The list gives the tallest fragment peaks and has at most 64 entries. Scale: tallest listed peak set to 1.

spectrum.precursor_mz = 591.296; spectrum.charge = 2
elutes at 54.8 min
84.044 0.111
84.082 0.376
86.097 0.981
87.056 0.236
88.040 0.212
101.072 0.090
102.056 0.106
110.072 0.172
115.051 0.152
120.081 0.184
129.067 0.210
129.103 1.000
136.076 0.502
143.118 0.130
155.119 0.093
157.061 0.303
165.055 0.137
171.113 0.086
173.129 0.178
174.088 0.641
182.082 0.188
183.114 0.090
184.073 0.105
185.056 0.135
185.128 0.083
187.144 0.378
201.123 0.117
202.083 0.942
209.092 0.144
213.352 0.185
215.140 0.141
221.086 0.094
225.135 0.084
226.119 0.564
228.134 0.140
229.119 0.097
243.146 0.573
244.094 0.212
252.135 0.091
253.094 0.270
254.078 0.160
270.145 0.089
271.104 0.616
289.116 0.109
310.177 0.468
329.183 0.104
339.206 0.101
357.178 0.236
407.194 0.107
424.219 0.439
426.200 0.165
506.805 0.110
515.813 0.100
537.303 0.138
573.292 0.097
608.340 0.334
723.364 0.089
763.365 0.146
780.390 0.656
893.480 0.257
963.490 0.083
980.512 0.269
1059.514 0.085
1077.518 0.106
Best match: NSSLGDAINKY (0.99)
Modifications: none | Chemical formula: C50H80N14O19 | Bond coverage: 9 of 10 | From protein: CMP-N-acetylneuraminate-beta-galactosamide-alpha-2,3-sialyltransferase 4 (ST3GAL4, Q11206) | Residues: 131-141
Peak identities:
84.044 0.111 = n/a
84.082 0.376 = immonium K-NH3
86.097 0.981 = immonium L/I
87.056 0.236 = a(1)
88.040 0.212 = immonium D
101.072 0.090 = n/a
102.056 0.106 = n/a
110.072 0.172 = n/a
115.051 0.152 = n/a
120.081 0.184 = n/a
129.067 0.210 = n/a
129.103 1.000 = n/a
136.076 0.502 = immonium Y
143.118 0.130 = internal-LG-CO
155.119 0.093 = n/a
157.061 0.303 = n/a
165.055 0.137 = n/a
171.113 0.086 = internal-LG
173.129 0.178 = internal-SL-CO
174.088 0.641 = a(2)
182.082 0.188 = y(1)
183.114 0.090 = internal-SL-H2O
184.073 0.105 = b(2)-H2O
185.056 0.135 = b(2)-NH3
185.128 0.083 = internal-AI
187.144 0.378 = n/a
201.123 0.117 = internal-SL
202.083 0.942 = b(2)
209.092 0.144 = n/a
213.352 0.185 = n/a
215.140 0.141 = n/a
221.086 0.094 = n/a
225.135 0.084 = n/a
226.119 0.564 = n/a
228.134 0.140 = internal-IN
229.119 0.097 = n/a
243.146 0.573 = internal-NK
244.094 0.212 = internal-GDA
252.135 0.091 = n/a
253.094 0.270 = n/a
254.078 0.160 = n/a
270.145 0.089 = n/a
271.104 0.616 = b(3)-H2O
289.116 0.109 = b(3)
310.177 0.468 = y(2)
329.183 0.104 = n/a
339.206 0.101 = n/a
357.178 0.236 = internal-LGDA
407.194 0.107 = y(3)-NH3
424.219 0.439 = y(3)
426.200 0.165 = n/a
506.805 0.110 = n/a
515.813 0.100 = n/a
537.303 0.138 = y(4)
573.292 0.097 = n/a
608.340 0.334 = y(5)
723.364 0.089 = y(6)
763.365 0.146 = y(7)-NH3
780.390 0.656 = y(7)
893.480 0.257 = y(8)
963.490 0.083 = y(9)-NH3
980.512 0.269 = y(9)
1059.514 0.085 = n/a
1077.518 0.106 = n/a

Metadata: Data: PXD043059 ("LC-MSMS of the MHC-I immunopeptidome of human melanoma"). Organism(s): Homo sapiens. The sample: extract: MHC class I immunoprecipitated peptides. Undigested sample; no protease applied. Note that the instrument was orbitrap.